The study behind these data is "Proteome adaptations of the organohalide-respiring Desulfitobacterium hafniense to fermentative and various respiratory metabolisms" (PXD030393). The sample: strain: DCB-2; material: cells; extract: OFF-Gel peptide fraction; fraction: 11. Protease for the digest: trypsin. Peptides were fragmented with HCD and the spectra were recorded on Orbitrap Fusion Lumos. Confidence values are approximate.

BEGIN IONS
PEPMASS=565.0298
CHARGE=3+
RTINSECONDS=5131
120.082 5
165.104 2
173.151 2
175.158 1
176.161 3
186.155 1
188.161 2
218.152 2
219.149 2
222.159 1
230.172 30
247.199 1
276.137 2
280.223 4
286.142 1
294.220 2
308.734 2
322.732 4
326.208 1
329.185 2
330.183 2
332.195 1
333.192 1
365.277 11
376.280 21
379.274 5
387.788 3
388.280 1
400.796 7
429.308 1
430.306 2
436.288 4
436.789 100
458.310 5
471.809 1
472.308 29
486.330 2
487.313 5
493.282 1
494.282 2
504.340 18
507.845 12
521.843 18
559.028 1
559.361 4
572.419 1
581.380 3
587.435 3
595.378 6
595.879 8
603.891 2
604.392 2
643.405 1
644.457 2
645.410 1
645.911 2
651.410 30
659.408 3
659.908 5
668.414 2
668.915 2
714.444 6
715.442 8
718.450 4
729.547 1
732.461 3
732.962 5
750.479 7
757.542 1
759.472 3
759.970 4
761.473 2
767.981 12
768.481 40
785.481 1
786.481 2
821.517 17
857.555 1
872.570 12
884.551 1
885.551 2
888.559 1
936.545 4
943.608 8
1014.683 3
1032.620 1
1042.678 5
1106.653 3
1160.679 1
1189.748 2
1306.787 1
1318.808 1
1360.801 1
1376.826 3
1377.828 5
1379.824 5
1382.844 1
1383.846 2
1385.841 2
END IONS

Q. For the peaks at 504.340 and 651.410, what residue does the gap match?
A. The step is 147.070; phenylalanine (F) has residue mass 147.068 and matches it.

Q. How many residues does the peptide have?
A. Residues: 9.

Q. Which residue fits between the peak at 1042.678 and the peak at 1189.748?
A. Measured gap 147.070 versus residue mass 147.068: a match to phenylalanine (F).

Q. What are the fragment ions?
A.
Imm-F 120.082
whole tag 230.172
FQ internal 276.137
GLD internal 286.142
b1²⁺ 294.220
b2²⁺ 322.732
y3²⁺ 326.208
y1 376.280
b3²⁺ 379.274
b4²⁺ 436.789
b5²⁺ 472.308
y2-H2O 486.330
y2-NH3 487.313
y2 504.340
b6²⁺ 521.843
precursor-H2O³⁺ 559.028
precursor-NH3³⁺ 559.361
b1 587.435
b7²⁺ 595.378
b7²⁺ M+1 595.879
b2 644.457
y3 651.410
b8²⁺ 659.408
a3 729.547
y4 750.479
b3 757.542
y5 821.517
b4 872.570
y6 936.545
b5 943.608
a6 1014.683
b6 1042.678
y8 1106.653
b7 1189.748

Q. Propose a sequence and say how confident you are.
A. [TMT6plex]-K[TMT6plex]GLDAVFQK[TMT6plex] - 0.99